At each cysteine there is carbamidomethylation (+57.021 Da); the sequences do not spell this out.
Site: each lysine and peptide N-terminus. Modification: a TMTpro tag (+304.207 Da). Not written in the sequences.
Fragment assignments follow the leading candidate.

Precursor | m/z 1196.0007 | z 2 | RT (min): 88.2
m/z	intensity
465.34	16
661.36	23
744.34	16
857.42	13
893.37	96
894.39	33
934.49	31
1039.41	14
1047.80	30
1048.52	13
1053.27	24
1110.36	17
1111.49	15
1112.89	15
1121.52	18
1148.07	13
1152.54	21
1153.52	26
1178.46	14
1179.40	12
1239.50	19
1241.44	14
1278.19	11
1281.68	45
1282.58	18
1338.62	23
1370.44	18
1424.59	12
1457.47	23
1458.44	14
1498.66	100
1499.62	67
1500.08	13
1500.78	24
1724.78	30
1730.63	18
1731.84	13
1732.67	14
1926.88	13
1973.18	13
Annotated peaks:
- y8, 893.37
- y9 +C, 1053.27
- y10 +G, 1110.36
- y11 +E, 1239.50
- y12 +M, 1370.44
- y13 +S, 1457.47
- y15 +CL, 1730.63
- y17 +PV, 1926.88
- b1 +C, 465.34
- b3 +PV, 661.36
- b5 +CL, 934.49
- b7 +SM, 1152.54
- b8 +E, 1281.68
- b9 +G, 1338.62
- b10 +C, 1498.66
- b12 +PE, 1724.78
- y8 isotope, 894.39
- b8 isotope, 1282.58
- y13 isotope, 1458.44
- b10 isotope, 1499.62
Proposed peptides:
* CPVCLSMEGCPEGTTEEM, very high, 99%
Formula: C89[13C]7H156N22[15N]2O36S5
Theoretical neutral mass: 2389.9893 Da
Error: -1.0 ppm
Intensity explained: 67%
Backbone bonds with an ion: 9 of 17
Cleavage: one end was not made by the enzyme
Residues the ladder does not order: P2-V3, C4-L5, P11-E12, G13-M18

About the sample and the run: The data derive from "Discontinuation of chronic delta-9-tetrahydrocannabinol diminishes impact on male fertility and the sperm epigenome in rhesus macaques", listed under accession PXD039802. The material is from Macaca mulatta. Recorded for this sample: run type: fraction series; material: seminal fluid; mixed conditions: pre-THC, moderate THC, heavy THC and post-discontinuation samples plus pooled reference. The sample was digested using trypsin. Source instrument: Orbitrap Fusion. Fragment tolerance: 0.5 m/z.